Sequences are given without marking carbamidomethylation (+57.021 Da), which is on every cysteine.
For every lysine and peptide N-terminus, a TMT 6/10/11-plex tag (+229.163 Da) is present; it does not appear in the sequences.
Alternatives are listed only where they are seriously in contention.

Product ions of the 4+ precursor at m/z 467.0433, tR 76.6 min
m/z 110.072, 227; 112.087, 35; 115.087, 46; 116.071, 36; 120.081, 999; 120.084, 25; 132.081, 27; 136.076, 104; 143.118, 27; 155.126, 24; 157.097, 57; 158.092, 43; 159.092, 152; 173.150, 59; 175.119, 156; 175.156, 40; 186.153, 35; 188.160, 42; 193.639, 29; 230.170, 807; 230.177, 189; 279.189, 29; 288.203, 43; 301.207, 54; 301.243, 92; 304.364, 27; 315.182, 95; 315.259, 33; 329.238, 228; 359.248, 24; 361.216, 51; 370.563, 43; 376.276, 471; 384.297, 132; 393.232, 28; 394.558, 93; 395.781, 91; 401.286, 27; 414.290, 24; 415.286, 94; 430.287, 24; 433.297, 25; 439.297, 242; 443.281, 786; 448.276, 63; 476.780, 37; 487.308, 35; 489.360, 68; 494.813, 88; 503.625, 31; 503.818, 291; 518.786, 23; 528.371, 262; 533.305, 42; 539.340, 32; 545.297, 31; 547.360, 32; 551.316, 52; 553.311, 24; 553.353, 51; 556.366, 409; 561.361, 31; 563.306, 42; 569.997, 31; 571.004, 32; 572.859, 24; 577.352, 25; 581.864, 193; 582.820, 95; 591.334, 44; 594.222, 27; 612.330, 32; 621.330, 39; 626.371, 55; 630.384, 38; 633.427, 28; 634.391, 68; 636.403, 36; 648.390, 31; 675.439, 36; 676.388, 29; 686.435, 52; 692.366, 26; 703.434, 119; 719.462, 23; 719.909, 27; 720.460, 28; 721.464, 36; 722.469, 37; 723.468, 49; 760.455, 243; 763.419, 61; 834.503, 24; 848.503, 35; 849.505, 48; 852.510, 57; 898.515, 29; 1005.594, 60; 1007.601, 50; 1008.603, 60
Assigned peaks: 376.276 y1; 395.781 y3^2; 439.297 y4^2; 503.818 y5^2; 553.353 y6^2; 581.864 y7^2; 329.238 b1; 443.281 b2; 556.366 b3; 703.434 b4; 760.455 b5; 359.248 y1-17; 430.287 y4-18^2; 494.813 y5-18^2; 572.859 y7-18^2; 539.340 b3-17; 301.243 a1; 415.286 a2; 528.371 a3; 675.439 a4; 157.097 internal-GV; 120.081 immonium F; 230.170 whole tag
Candidate: VNIFGVESGKK - 0.99
PTMs: only the fixed ones
Calculated mass: 1864.1391 Da
Precursor mass error: +2.7 ppm
Matched intensity: 60%
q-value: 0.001
Species: Homo sapiens

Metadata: Sample: Homo sapiens. Recorded for this sample: run type: fraction series; material: cells; fraction: 7. Proteins were proteolysed with trypsin. These are HCD spectra acquired on Q Exactive HF.